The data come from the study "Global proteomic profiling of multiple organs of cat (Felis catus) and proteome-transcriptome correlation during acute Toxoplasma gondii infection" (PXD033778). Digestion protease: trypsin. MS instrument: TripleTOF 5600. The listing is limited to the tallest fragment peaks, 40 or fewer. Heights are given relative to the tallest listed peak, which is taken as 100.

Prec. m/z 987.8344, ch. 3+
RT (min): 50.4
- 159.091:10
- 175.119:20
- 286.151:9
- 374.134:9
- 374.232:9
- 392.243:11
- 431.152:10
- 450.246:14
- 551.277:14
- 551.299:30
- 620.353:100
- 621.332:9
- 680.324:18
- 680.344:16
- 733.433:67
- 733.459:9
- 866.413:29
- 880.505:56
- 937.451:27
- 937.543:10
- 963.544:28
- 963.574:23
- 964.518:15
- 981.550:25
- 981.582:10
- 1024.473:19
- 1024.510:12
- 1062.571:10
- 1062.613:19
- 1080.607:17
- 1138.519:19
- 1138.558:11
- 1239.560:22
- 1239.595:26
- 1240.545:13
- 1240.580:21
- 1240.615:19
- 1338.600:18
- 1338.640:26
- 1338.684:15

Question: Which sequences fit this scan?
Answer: [iTRAQ8plex]-SLDIFTVGGSGDGLVTNSAWETFQR (0.99)

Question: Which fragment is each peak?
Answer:
imm(W)	159.091
y1	175.119
y2-NH3	286.151
b1	392.243
y3	450.246
y4	551.299
b3	620.353
y5	680.344
b4	733.433
y6	866.413
b5	880.505
y7	937.451
b6-H2O	963.544
b6	981.550
y8	1024.473
b7-H2O	1062.613
b7	1080.607
y9	1138.519
y10	1239.560
y11	1338.640